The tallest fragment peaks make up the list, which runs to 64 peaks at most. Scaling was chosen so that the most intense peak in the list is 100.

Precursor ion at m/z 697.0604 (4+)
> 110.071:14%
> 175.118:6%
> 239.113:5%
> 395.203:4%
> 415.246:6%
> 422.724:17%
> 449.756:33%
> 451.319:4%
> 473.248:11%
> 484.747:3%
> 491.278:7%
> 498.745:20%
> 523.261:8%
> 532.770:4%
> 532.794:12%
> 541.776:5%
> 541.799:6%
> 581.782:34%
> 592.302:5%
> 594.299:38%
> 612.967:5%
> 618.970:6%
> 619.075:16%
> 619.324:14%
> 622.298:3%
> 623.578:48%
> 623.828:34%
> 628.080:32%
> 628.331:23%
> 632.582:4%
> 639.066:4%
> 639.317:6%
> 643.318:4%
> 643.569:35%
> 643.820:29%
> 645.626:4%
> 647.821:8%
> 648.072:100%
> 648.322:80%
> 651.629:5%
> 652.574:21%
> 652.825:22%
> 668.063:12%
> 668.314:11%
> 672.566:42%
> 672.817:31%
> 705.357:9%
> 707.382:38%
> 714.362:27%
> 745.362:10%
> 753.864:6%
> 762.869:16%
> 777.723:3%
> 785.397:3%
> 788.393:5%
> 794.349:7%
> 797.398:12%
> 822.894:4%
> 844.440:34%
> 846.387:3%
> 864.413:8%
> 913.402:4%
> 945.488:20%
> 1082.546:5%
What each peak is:
* 110.071 = imm. H
* 175.118 = y1
* 395.203 = y3
* 415.246 = b5-H3PO4^2
* 422.724 = y7^2
* 473.248 = y8^2
* 491.278 = b2
* 498.745 = b6-H3PO4^2
* 523.261 = y4
* 532.770 = y9-H2O^2
* 541.776 = y9^2
* 592.302 = y10^2
* 594.299 = y5
* 672.566 = precursor-H3PO4^4
* 672.817 = precursor-H3PO4^4+i
* 705.357 = y12-H2O^2
* 707.382 = y6
* 714.362 = y12^2
* 797.398 = y14-H3PO4^2
* 844.440 = y7
* 846.387 = y14^2
* 945.488 = y8
* 1082.546 = y9
Shortlist:
1. (tmtpro)-GELS(ph)RS(ph)PS(ph)PFTHTHLAQGYR 0.90
Mods: a TMTpro tag on the N-terminus, phosphorylation on S4, phosphorylation on S6 and phosphorylation on S8 | Formula: C106[13C]7H177N32[15N]2O42P3 | Theoretical neutral mass: 2784.2148 Da | Error: -0.8 ppm | Share of listed intensity explained: 34% | Cleavages seen: 12 of 19 | Protein match: Breast cancer type 1 susceptibility protein (BRCA1, P38398) | Protein positions: 1184-1203

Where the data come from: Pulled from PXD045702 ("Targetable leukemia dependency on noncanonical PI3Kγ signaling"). The sample was taken from Homo sapiens. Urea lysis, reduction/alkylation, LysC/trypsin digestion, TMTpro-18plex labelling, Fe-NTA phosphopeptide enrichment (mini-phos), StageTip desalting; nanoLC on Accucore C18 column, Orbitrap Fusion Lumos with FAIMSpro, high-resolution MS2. Recorded for this sample: extract: phosphopeptide enrichment (Fe-NTA). Digestion protease: trypsin. MS instrument: Orbitrap Fusion Lumos | fragmentation: HCD.